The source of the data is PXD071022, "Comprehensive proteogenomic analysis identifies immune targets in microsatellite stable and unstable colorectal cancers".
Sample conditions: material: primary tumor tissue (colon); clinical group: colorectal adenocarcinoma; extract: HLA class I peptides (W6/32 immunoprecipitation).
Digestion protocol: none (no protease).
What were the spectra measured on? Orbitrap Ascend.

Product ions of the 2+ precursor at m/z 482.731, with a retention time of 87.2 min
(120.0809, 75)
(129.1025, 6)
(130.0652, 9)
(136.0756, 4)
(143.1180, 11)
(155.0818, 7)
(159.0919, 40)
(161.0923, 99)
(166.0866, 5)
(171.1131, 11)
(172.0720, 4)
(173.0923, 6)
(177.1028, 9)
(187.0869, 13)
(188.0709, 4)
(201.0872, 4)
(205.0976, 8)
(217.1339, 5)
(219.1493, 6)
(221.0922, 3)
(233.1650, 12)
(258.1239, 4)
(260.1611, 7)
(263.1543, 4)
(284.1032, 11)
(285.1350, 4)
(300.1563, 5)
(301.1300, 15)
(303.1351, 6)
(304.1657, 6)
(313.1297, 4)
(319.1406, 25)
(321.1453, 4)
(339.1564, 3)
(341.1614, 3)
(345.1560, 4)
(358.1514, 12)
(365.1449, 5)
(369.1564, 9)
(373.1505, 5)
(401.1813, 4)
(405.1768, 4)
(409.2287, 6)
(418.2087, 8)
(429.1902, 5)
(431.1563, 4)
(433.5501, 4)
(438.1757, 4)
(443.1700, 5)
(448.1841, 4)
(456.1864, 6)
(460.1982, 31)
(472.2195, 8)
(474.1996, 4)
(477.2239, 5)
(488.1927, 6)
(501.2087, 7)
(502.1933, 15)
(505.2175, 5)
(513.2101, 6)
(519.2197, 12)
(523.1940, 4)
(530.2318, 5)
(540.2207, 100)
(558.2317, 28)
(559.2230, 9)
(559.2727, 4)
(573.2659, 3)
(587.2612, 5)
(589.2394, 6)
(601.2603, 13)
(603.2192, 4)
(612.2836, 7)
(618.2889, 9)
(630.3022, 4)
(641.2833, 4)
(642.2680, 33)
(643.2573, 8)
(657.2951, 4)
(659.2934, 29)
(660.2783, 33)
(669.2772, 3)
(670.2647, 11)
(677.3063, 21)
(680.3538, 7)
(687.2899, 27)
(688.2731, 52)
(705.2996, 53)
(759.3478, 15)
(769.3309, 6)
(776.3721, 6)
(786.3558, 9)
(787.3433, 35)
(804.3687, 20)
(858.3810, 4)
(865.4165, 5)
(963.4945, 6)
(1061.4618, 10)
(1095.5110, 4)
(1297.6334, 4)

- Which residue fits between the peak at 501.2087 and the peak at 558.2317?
  The interval measures 57.0230 and matches glycine (G), residue mass 57.0215.

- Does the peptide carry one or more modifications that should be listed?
  No reportable modification.

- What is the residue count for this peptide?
  9 residues in total.

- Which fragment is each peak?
  y2 (161.09) | y3 (260.16) | b2 (201.09) | b4 (501.21) | b5 (558.23) | b6 (705.30) | b7 (804.37) | b3-18 (369.16) | b5-18 (540.22) | b6-18 (687.29) | b6-17 (688.27) | b7-18 (786.36) | b7-17 (787.34) | b8-17 (858.38) | a2 (173.09) | a6 (677.31) | a7 (776.37) | internal-VA-28 (143.12) | internal-VA (171.11) | internal-NG (172.07) | internal-GF-28 (177.10) | internal-GF (205.10) | internal-AW (258.12) | internal-WN (301.13) | internal-GFV (304.17) | internal-NGF (319.14) | internal-WNG (358.15) | internal-NGFV (418.21) | internal-AWNG (429.19) | internal-WNGF (505.22) | F immonium (120.08) | W immonium (159.09)

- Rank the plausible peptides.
  EAWNGFVAA 99%

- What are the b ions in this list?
  b2, b4, b5, b6 and b7.

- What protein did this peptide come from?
  Apolipoprotein L1 (APOL1, O14791), residues 92 to 100 (not unique: other genes encoding it, 1).

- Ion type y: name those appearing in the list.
  y2 and y3.